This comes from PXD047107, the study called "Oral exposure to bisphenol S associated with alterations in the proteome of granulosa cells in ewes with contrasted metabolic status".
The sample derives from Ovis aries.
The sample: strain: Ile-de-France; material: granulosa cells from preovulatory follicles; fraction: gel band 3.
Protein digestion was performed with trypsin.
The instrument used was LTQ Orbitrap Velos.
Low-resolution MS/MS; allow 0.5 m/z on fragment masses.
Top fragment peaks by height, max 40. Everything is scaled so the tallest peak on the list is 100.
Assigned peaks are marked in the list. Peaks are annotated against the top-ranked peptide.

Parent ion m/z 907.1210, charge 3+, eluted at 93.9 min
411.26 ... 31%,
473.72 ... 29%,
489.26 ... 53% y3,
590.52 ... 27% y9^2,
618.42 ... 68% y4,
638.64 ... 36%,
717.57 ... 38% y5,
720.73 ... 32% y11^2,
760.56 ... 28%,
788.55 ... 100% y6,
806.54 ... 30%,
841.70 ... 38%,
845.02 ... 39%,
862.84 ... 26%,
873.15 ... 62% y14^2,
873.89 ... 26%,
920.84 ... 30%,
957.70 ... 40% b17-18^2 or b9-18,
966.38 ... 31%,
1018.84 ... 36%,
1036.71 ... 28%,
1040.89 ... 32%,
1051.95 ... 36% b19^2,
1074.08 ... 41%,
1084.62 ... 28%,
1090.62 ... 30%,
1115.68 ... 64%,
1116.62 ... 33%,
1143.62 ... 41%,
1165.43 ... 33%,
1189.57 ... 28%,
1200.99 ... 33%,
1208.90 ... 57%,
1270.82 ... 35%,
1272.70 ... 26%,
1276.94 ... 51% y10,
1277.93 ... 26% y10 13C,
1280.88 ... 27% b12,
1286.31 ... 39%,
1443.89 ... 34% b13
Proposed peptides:
1. STLSVTC(+71.04)LVTGFYPDYIAVEWQR (35%)